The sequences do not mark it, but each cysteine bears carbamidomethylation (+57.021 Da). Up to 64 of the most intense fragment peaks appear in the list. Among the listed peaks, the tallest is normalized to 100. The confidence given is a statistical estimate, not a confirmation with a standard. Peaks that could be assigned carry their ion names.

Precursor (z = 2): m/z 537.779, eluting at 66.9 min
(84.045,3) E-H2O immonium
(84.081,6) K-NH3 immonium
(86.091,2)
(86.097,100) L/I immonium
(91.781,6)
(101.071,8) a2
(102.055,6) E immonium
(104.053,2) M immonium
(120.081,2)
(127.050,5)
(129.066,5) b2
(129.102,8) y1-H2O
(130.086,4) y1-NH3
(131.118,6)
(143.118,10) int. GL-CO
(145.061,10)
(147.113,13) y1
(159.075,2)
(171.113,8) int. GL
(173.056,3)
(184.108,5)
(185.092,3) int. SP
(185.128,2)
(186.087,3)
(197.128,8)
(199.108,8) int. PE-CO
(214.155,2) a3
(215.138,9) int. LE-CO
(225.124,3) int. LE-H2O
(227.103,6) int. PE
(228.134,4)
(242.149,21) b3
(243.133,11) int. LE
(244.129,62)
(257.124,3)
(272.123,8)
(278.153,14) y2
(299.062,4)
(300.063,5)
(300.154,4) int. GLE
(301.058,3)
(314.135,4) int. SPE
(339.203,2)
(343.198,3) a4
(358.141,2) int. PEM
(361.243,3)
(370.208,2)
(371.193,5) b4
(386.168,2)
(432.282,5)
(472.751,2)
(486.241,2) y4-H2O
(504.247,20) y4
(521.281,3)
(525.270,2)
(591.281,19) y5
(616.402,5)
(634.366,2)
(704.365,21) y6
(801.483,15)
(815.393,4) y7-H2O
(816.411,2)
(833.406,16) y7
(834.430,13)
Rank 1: AGLELSPEMK 99%
Theoretical neutral mass: 1073.5427 Da; Cleavages seen: 7 of 9; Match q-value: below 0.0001; Taxon: Mus musculus

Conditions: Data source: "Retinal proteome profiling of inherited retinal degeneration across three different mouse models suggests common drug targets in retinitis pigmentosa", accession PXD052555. The sample was taken from Mus musculus. The digest was prepared with trypsin. The instrument in this experiment was Q Exactive; ions were fragmented by HCD.